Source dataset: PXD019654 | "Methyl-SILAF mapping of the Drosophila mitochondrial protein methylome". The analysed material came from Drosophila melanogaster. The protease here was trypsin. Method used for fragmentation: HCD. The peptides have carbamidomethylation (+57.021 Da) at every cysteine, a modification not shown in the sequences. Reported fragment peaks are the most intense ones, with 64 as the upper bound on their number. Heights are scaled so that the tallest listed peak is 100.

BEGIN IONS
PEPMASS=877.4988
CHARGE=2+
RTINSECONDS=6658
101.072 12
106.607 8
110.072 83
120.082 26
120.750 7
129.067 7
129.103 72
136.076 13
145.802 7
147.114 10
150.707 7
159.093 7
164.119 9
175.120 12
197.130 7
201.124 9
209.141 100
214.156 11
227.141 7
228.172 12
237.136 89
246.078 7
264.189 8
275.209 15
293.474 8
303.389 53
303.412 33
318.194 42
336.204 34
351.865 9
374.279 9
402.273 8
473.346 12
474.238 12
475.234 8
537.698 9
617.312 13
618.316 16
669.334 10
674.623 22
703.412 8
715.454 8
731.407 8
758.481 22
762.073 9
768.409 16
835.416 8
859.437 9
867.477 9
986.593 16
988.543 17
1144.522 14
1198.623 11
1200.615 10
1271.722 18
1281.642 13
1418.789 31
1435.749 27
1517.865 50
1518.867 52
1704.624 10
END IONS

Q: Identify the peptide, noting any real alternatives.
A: HVVFGEVVEGLDVVKK, high, 99%

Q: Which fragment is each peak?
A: 110.072 (Imm-H), 120.082 (Imm-F), 129.103 (y1-H2O), 147.114 (y1), 209.141 (a2), 228.172 (internal VK), 237.136 (b2), 275.209 (y2), 318.194 (b3-H2O), 336.204 (b3), 374.279 (y3), 473.346 (y4), 669.334 (b6), 758.481 (y7), 768.409 (b7), 867.477 (b8), 986.593 (y9), 1271.722 (y12), 1418.789 (y13), 1517.865 (y14), 1518.867 (y14 M+1)

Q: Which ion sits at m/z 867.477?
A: What appears at m/z 867.477 is b8, namely the first 8 residues (HVVFGEVV), charge 1+.

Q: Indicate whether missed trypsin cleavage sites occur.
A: 1, namely after K15.

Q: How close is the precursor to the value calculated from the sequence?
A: Compared with the calculated m/z (877.4960), the error amounts to +3.2 ppm.